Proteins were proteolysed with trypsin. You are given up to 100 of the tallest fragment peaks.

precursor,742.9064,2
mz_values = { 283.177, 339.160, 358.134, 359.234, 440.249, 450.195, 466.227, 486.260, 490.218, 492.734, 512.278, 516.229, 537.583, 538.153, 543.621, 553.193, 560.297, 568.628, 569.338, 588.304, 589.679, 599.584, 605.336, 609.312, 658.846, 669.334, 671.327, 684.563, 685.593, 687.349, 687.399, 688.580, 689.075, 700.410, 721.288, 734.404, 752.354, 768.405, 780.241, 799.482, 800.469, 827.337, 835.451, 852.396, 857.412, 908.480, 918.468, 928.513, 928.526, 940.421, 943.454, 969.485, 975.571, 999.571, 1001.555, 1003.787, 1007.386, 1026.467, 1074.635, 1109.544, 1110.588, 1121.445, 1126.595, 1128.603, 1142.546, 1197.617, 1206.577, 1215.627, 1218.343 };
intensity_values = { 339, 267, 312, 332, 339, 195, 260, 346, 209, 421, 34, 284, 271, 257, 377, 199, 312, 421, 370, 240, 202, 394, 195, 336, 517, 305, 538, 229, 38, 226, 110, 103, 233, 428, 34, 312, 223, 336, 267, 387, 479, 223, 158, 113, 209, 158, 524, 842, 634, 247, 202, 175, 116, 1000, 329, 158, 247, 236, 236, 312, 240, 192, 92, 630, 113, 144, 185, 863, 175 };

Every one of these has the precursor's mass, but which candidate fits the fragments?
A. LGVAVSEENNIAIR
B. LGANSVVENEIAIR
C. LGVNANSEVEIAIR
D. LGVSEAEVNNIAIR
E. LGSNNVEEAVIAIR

LGVSEAEVNNIAIR, labeled D. For the b and y ions, the match counts are 5 for A, 3 for B, 4 for C, 10 for D and 4 for E.

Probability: 99%
Peak labels: 359.234 [y3] | 486.260 [b5] | 569.338 [y5-NH3] | 700.410 [y6] | 734.404 [prec-NH3++] | 799.482 [y7] | 928.526 [y8] | 999.571 [y9] | 1109.544 [b11-NH3] | 1110.588 [y10-H2O] | 1126.595 [b11] | 1128.603 [y10] | 1197.617 [b12] | 1215.627 [y11]